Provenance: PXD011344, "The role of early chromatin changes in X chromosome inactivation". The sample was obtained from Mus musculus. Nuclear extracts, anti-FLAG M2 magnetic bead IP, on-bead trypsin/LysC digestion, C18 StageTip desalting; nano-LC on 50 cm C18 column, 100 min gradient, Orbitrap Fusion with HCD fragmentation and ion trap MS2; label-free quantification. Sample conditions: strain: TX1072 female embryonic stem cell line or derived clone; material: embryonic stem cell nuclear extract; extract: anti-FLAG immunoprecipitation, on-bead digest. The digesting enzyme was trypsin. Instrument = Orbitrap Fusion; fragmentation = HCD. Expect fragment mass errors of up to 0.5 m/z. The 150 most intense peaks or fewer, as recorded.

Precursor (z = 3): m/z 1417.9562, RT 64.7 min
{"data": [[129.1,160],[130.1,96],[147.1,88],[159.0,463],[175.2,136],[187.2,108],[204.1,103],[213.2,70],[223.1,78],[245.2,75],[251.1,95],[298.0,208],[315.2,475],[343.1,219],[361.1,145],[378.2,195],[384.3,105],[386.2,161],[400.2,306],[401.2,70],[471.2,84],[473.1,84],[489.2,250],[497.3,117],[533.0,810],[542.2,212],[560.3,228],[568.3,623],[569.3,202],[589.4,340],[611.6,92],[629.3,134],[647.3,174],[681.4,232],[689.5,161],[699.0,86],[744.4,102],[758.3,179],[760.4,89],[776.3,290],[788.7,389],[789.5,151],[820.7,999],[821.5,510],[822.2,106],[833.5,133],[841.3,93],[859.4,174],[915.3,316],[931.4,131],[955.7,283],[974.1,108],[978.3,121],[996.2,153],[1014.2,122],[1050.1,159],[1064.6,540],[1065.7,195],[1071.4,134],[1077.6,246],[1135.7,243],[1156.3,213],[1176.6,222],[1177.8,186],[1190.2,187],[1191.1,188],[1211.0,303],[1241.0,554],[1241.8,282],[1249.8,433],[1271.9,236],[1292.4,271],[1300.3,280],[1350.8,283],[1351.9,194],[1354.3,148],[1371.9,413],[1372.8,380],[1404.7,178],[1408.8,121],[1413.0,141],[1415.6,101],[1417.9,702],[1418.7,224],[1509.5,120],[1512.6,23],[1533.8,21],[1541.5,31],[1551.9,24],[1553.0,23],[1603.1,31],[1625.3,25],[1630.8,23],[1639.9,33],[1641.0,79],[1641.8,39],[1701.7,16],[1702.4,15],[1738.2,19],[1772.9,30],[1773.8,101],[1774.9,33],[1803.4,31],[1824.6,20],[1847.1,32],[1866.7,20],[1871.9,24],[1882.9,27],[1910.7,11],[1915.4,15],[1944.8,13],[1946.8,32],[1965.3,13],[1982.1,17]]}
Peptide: SSWQASETEDLSTETTTQDEDEDDEEDLPGTKLPAPAGR at M+1
Confidence: highly likely
PTMs: none | Explained intensity: 40% | Backbone bonds with an ion: 16 of 38 | Protein: Protein ITPRID2 (Itprid2, Q922B9) | Residues: 30-68 | Organism: Mus musculus | Observed mass: 4250.847 Da (M+1 peak)
Labelled peaks: a2 147.1, imm W 159.0, y1 175.2, b4++ 245.2, b3-H2O 343.1, b3 361.1, y4 400.2, y4 iso1 401.2, y5 or b4-H2O 471.2, b4 489.2, y11++ 533.0, b5-H2O 542.2, b5 560.3, y6 568.3, y6 iso1 569.3, y12++ 589.4, b6-H2O 629.3, b6 647.3, y7 681.4, b7-H2O 758.3, b7 776.3, y16++ or y23+++ 833.5, b8-H2O 859.4, a9 978.3, y11 1064.6, y11 iso1 1065.7, y20++ 1077.6, y22-H2O++ 1190.2, y23++ 1249.8, y24++ 1300.3, y25++ 1350.8, y14-NH3 1404.7, y28++ 1509.5